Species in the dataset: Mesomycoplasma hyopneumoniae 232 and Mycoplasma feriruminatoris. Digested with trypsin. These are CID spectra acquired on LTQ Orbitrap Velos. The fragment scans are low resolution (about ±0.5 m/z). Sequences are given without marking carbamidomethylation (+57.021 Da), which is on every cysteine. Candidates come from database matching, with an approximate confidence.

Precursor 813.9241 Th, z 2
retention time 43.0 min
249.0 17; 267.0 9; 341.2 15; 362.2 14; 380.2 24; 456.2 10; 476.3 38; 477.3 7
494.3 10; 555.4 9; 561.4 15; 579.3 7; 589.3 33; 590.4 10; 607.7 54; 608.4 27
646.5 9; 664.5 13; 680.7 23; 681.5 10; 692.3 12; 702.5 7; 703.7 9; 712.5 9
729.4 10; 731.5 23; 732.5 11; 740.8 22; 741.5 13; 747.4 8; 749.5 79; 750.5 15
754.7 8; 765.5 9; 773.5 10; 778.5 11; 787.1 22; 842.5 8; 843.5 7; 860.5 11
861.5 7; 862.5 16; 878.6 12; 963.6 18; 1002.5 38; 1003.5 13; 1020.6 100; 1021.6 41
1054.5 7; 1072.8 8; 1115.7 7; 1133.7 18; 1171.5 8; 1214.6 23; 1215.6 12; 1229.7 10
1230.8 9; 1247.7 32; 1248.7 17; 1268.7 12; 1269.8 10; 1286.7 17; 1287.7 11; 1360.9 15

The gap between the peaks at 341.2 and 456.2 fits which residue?
The gap amounts to 115.0; the matching residue is aspartate (D) at residue mass 115.0.

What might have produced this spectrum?
EHINIGTIGHVDHGK [99%]

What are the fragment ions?
249.0,b2-H2O
267.0,b2
341.2,y3
362.2,b3-H2O
380.2,b3
456.2,y4
476.3,b4-H2O
494.3,b4
555.4,y5
579.3,a5
589.3,b5-H2O
607.7,b5
646.5,b6-H2O
664.5,b6
692.3,y6
747.4,b7-H2O
749.5,y7
750.5,y7 iso1
765.5,b7
860.5,b8-H2O
862.5,y8
878.6,b8
963.6,y9
1020.6,y10
1021.6,y10 iso1
1054.5,b10-H2O
1072.8,b10
1115.7,y11-H2O
1133.7,y11
1171.5,b11
1229.7,y12-H2O
1230.8,y12-H2O iso1
1247.7,y12
1248.7,y12 iso1
1268.7,b12-H2O
1269.8,b12-H2O iso1
1286.7,b12
1287.7,b12 iso1
1360.9,y13

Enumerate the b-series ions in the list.
b2, b3, b4, b5, b6, b7, b8, b10, b11 and b12.

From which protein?
Elongation factor Tu (tuf, Q600B6, Mesomycoplasma hyopneumoniae), residues 17 to 31.